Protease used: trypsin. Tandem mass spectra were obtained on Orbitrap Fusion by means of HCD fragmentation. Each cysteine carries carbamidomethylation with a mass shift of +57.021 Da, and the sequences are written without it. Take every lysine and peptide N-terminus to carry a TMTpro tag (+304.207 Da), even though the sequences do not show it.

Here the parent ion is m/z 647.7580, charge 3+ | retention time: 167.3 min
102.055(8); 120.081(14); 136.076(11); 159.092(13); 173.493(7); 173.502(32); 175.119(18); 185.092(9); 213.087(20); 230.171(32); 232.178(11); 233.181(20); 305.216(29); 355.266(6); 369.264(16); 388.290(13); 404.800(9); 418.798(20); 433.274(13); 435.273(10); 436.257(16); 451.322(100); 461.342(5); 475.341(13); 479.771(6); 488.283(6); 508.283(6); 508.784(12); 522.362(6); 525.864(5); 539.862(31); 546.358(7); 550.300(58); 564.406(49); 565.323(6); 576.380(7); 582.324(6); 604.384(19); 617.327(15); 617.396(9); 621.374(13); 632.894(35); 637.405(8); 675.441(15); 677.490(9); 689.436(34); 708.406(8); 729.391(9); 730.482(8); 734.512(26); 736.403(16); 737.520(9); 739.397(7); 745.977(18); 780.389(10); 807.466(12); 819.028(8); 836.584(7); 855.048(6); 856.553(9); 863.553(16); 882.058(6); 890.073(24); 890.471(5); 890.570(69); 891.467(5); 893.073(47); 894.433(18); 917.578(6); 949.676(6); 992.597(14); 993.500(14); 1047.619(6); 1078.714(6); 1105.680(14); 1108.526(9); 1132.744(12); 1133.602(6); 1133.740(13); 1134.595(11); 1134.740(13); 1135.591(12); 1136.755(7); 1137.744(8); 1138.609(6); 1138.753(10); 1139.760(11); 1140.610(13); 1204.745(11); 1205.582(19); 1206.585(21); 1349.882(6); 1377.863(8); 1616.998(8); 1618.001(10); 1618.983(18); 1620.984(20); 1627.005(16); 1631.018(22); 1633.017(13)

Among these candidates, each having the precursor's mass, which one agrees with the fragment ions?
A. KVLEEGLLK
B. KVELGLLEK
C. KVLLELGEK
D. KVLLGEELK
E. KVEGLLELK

A, sequence KVLEEGLLK. Count of matched b and y ions: 21 for A, 11 for B, 11 for C, 14 for D and 11 for E.

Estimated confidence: 99%
Ion assignments: 102.06: imm(E); 305.22: whole tag; 369.26: b1 2+; 418.80: b2 2+; 451.32: y1; 475.34: b3 2+; 539.86: b4 2+; 564.41: y2; 604.38: b5 2+; 632.89: b6 2+; 677.49: y3; 689.44: b7 2+; 734.51: y4; 737.52: b1; 745.98: b8 2+; 836.58: b2; 863.55: y5; 949.68: b3; 992.60: y6; 1078.71: b4; 1105.68: y7; 1204.75: y8; 1377.86: b7
Further peaks fit a co-eluting peptide: MNVSPDVNYEELAR (3+), giving 175.12: y1; 488.28: y4; 550.30: b2; 617.33: y5; 736.40: b4; 780.39: y6; 894.43: y7; 993.50: y8; 1108.53: y9; 1205.58: y10